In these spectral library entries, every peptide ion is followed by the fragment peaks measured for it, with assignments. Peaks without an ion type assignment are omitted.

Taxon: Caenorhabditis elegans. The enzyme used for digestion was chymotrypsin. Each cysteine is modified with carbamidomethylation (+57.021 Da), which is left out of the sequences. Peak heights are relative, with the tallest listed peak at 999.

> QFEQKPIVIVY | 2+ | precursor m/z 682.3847
120.081|321 <immonium F>;
136.076|314 <immonium Y>;
182.081|989 <y(1)>;
183.149|687 <internal PI-CO>;
185.165|781 <internal IV-CO>;
211.144|612 <internal PI>;
213.160|573 <internal IV>;
248.139|663 <a(2)>;
258.109|330 <internal EQ>;
258.124|311 <b(2)-H2O>;
276.135|247 <b(2)>;
281.150|999 <y(2)>;
310.213|996 <internal PIV>;
387.167|234 <b(3)-H2O>;
405.177|489 <b(3)>;
423.298|439 <internal PIVI>;
438.308|439 <internal KPIV>;
485.772|229 <b(8)++>;
515.226|484 <b(4)-H2O>;
533.235|263 <b(4)>;
533.308|249 <b(9)-H2O++>;
643.320|592 <b(5)-H2O>;
854.441|686 <b(7)-NH3>;
952.526|907 <b(8)-H2O>;
970.538|755 <b(8)>;
1065.611|298 <b(9)-H2O>;
1066.593|390 <b(9)-NH3>;
1083.619|364 <b(9)>
Reliability: high, 99%